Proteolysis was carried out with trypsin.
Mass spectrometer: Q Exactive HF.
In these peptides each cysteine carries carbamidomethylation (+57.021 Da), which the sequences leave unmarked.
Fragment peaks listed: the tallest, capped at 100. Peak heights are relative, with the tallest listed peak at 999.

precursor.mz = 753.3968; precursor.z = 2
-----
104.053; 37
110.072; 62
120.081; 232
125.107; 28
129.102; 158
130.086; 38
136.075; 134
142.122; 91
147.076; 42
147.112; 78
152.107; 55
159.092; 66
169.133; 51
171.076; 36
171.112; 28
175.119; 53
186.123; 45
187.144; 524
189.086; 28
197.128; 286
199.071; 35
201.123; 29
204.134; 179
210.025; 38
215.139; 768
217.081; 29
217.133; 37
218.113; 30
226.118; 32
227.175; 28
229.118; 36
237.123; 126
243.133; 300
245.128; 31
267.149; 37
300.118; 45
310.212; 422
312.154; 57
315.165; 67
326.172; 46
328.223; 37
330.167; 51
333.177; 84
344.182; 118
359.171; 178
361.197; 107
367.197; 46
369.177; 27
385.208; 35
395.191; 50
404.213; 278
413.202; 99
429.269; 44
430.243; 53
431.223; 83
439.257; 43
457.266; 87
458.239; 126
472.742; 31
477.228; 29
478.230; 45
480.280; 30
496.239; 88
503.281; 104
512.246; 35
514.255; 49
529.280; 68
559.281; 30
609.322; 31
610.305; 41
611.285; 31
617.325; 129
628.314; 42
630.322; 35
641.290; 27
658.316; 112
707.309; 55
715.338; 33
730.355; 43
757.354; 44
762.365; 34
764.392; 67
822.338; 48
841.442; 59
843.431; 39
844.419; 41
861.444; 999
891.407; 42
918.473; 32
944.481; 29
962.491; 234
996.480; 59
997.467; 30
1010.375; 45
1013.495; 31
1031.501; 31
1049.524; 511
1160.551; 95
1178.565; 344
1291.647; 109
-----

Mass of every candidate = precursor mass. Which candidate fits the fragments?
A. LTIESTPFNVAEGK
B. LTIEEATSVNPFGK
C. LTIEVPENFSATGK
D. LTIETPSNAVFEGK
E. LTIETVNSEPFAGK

The answer is A, LTIESTPFNVAEGK. Count of matched b and y ions: 16 for A, 9 for B, 8 for C, 10 for D and 8 for E.

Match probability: 99%
Identified fragments: 147.112: y1, 204.134: y2, 333.177: y3, 404.213: y4, 503.281: y5, 617.325: y6, 764.392: y7, 861.444: y8, 431.223: y8++, 962.491: y9, 1049.524: y10, 1178.565: y11, 1291.647: y12, 215.139: b2, 328.223: b3, 457.266: b4, 129.102: y1-H2O, 130.086: y1-NH3, 186.123: y2-H2O, 315.165: y3-H2O, 843.431: y8-H2O, 844.419: y8-NH3, 944.481: y9-H2O, 472.742: y9-H2O++, 1160.551: y11-H2O, 197.128: b2-H2O, 310.212: b3-H2O, 439.257: b4-H2O, 187.144: a2, 429.269: a4, 171.076: internal ST-H2O, 171.112: internal VA, 189.086: internal ST, 199.071: internal ES-H2O, 217.081: internal ES, 217.133: internal PF-CO, 243.133: internal IE, 245.128: internal PF, 312.154: internal IES-H2O, 326.172: internal TIE-H2O, 330.167: internal IES, 344.182: internal TIE, 359.171: internal PFN, 458.239: internal PFNV, 529.280: internal PFNVA, 658.316: internal PFNVAE, 120.081: imm(F)